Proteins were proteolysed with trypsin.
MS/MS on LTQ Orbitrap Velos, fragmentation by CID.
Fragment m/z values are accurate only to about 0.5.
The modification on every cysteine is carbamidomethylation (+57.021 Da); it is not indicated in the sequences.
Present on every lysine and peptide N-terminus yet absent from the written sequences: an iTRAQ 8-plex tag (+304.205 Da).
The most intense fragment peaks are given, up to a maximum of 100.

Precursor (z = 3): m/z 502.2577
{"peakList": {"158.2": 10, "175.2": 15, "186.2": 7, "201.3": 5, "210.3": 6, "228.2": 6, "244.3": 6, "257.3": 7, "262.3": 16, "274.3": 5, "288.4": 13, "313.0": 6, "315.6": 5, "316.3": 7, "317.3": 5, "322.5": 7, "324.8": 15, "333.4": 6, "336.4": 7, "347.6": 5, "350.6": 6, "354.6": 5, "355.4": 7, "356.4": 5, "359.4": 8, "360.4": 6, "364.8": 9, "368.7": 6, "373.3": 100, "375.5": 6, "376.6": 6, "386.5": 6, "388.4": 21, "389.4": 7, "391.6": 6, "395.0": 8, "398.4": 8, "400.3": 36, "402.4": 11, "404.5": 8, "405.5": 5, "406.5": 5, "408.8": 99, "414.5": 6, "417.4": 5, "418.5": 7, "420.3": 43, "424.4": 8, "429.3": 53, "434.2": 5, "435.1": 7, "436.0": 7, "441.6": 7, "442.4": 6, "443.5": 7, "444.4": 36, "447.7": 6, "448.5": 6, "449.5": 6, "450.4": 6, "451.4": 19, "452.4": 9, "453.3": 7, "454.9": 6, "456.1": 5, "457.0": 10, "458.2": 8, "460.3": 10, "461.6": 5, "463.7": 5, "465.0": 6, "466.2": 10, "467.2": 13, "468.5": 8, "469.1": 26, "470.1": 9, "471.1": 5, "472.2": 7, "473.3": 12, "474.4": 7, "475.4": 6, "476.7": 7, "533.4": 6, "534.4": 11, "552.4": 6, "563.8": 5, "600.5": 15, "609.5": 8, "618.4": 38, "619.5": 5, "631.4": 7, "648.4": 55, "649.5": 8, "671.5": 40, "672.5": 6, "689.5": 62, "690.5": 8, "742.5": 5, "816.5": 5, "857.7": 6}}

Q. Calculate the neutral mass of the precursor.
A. By the relation M = (m/z − 1.00728) × 3, M is 1503.751 Da.

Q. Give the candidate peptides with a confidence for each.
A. {"DNNPAADTNLR": "99%"}

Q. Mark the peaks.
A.
y1+: 175.2
y2+: 288.4
y3+: 402.4
y5+: 618.4
y6+: 689.5
y8++: 429.3
b1+: 420.3
b2+: 534.4
b3+: 648.4
b4++: 373.3
b5+: 816.5
b5++: 408.8
b6++: 444.4
b9++: 609.5
y1-NH3+: 158.2
b9-H2O++ or y5-H2O+: 600.5
y5+ M+1: 619.5
b3+ M+1: 649.5
y6+ M+1: 690.5

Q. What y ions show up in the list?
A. y1, y2, y3, y5, y6 and y8.

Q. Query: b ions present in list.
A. b1, b2, b3, b4, b5, b6 and b9.

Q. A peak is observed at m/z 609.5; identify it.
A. The peak at m/z 609.5 is assigned to b9++, which represents the first 9 residues (DNNPAADTN), charge 2+.